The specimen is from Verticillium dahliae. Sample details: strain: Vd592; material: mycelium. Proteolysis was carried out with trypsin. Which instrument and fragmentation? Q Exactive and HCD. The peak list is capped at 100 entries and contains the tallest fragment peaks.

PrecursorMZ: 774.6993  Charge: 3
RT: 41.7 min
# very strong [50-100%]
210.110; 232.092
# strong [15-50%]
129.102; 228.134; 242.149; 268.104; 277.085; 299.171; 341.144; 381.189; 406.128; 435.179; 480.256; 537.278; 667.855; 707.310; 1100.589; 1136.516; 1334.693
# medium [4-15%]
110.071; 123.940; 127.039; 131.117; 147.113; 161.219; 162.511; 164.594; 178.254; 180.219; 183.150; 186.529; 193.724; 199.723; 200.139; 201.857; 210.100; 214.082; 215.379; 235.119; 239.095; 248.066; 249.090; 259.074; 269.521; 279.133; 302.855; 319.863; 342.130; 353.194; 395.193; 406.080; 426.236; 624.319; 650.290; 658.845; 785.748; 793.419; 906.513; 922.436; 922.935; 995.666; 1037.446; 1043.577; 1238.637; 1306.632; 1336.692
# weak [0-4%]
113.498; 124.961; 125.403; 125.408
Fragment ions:
* 110.071 = Imm-H
* 249.090 = a2
* 259.074 = b2-H2O
* 277.085 = b2
* 342.130 = b3-CH4SO
* 406.128 = b3
* 658.845 = y12-H2O++
* 667.855 = y12++
* 793.419 = y7
* 906.513 = y8
* 1043.577 = y9
* 1100.589 = y10
* 1334.693 = y12
Possible identities:
- M[Oxidation]EEEPADGIPHGHITSLSVMR (0.90)
Mods: oxidation on M1
Molecular formula: C97H156N28O34S2
Calculated monoisotopic mass: 2321.0780 Da
Precursor mass error: -0.8 ppm
Backbone bonds with an ion: 7 of 20
Protein's organism: Verticillium dahliae
Neutral mass: 2321.076 Da